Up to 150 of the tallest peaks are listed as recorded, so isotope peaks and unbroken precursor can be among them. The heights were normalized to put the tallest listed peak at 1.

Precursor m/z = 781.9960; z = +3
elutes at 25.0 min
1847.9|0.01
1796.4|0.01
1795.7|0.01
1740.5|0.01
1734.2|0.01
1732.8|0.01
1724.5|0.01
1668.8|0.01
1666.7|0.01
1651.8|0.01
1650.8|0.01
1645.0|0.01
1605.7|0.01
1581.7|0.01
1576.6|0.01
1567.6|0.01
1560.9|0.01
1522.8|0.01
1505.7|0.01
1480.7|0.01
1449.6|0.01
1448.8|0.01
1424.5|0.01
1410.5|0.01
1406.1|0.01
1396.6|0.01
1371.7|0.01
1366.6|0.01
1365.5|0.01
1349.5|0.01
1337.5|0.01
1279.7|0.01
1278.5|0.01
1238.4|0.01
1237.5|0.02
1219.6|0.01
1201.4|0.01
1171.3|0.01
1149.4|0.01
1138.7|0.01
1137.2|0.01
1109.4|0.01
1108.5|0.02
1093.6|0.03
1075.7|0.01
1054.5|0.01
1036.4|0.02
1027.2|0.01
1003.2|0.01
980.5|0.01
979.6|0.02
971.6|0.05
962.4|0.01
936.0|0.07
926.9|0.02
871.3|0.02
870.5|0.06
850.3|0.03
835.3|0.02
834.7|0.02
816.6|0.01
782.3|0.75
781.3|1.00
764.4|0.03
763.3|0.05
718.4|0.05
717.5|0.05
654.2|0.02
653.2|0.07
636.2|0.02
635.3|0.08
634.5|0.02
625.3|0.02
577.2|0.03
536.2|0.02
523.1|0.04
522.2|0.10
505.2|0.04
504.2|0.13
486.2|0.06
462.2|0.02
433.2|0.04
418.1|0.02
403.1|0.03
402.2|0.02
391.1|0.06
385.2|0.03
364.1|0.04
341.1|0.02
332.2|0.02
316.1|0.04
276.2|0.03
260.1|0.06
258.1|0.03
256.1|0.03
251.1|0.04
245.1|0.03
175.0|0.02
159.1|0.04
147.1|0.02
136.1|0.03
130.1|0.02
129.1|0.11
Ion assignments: 147.1 y1 +K, 276.2 y2 +E, 462.2 y3 +W, 850.3 y7, 979.6 y8 +E, 1108.5 y9 +E, 1237.5 y10 +E, 1581.7 y13 +DTK, 1668.8 y14 +S, 835.3 y14++, 870.5 y15++ +A, 936.0 y16++ +M, 971.6 y17++ +A, 1036.4 y18++ +E, 1093.6 y19++ +D, 1137.2 y20++ +S, 403.1 b4, 763.3 b8, 129.1 y1-H2O, 258.1 y2-H2O, 1448.8 y12-H2O, 1650.8 y14-H2O, 1027.2 y18-H2O++, 256.1 b3-H2O, 385.2 b4-H2O, 577.2 a6, 980.5 y8 isotope, 1109.4 y9 isotope, 1238.4 y10 isotope, 1651.8 y14-H2O isotope
Best hit: ASDEAMASDTKEEETGTEWEK
Confidence in the match: 99%
PTMs: none
Molecular formula: C95H146N24O43S
Theoretical neutral mass: 2342.9696 Da
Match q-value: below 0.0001
Organism: Xenopus laevis
Measured neutral mass: 2342.966 Da
Stretches of unproven order: D9-K11, T15-E18

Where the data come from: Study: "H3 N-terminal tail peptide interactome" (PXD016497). Source species: Xenopus laevis. Conditions of this sample: material: egg extract; extract: biotinylated H3.3 N-terminal tail peptide pull-down, streptavidin beads. Digestion was done with trypsin. MS/MS on Orbitrap Fusion, fragmentation by HCD. Expect fragment mass errors of up to 0.5 m/z.